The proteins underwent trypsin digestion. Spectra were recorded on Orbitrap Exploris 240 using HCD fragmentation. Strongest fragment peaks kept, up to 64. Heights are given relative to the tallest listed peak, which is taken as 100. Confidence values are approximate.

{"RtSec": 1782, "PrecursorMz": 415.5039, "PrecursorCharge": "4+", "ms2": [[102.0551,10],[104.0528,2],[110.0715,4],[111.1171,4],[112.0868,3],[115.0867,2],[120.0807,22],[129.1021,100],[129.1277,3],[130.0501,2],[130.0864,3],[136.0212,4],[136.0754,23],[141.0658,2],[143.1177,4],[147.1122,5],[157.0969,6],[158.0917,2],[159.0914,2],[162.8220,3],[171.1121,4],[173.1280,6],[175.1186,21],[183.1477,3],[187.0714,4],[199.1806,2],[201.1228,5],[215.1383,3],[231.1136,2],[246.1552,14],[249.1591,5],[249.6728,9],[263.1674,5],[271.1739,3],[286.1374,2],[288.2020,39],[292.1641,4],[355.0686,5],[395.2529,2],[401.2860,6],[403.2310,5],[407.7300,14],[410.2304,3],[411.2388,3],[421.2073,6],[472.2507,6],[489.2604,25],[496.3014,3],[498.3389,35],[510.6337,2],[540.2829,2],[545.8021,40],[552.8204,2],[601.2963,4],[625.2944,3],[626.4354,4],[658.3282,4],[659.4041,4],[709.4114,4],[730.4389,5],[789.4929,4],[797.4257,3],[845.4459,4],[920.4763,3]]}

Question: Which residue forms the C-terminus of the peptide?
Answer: It is arginine (R).

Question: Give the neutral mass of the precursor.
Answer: The m/z less the proton mass (1.00728), all multiplied by 4, is 1657.986 Da.

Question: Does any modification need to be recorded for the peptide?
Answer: No reportable modification.

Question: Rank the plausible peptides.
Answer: LKANKDSLYKPILR - very high

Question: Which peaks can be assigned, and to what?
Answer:
m/z 112.09: Imm-R-NH3
m/z 136.08: Imm-Y
m/z 158.09: y1-NH3
m/z 175.12: y1
m/z 249.67: y4++
m/z 271.17: y2-NH3
m/z 288.20: y2
m/z 395.25: y6++
m/z 401.29: y3
m/z 498.34: y4
m/z 552.82: y9++
m/z 626.44: y5
m/z 709.41: y12++
m/z 789.49: y6

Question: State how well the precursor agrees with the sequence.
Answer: The calculated m/z equals 415.5043; accordingly, the error equals -0.9 ppm.